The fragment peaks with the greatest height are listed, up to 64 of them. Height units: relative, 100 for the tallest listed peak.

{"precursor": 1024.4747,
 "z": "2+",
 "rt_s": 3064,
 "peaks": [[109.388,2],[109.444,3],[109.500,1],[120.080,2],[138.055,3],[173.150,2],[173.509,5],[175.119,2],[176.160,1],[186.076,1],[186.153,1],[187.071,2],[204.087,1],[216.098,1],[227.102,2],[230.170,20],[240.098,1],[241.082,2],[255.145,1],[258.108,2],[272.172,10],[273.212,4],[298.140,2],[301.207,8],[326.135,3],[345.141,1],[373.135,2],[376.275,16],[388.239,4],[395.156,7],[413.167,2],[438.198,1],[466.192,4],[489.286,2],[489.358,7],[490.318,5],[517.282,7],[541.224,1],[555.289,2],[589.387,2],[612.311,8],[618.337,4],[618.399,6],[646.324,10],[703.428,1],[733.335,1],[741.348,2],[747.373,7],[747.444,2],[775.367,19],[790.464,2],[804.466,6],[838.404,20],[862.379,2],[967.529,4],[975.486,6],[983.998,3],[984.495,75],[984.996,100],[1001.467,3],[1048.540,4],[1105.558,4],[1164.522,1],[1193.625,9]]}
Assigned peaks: 230.170 [whole tag], 273.212 [a1], 301.207 [b1], 376.275 [y1], 388.239 [b2], 489.286 [a3], 489.358 [y2], 517.282 [b3], 618.399 [y3], 646.324 [b4], 747.373 [a5], 747.444 [y4], 775.367 [b5], 804.466 [y5], 975.486 [parent-H3PO4++], 1001.467 [b7]
Best match: [TMT6plex]-ASEEEPEY[Phospho]GEEIK[TMT6plex] [firm]
Formula: C80[13C]8H137N16[15N]2O35P
Error: -4.5 ppm
Matched intensity: 28%
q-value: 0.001
Protein: Secretogranin-1 (CHGB, P05060)
Residues: 334-346
Protein's organism: Homo sapiens
Measured neutral mass: 2046.935 Da
Order not fixed by the main ion series: P6-E7

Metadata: Sample from Homo sapiens. Phosphoproteomic comparison of non-functioning pituitary neuroendocrine tumours grouped as non-invasive/non-recurrent, invasive and recurrent, aiming to find phosphorylation markers of recurrence after surgery. Tumour lysates were pooled per subgroup, TMT 4-plex labelled, combined, fractionated into 12 fractions and each fraction run in duplicate. Experimental condition: material: pituitary tumour tissue; clinical group: non-functioning pituitary tumour; extract: TiO2 phosphopeptide enrichment; tmt channels: non-invasive/non-recurrent (126), invasive (127, 129), recurrent (130); fraction: bRPLC fraction 2. The digesting enzyme was trypsin. Tandem mass spectra were obtained on LTQ Orbitrap by means of HCD fragmentation.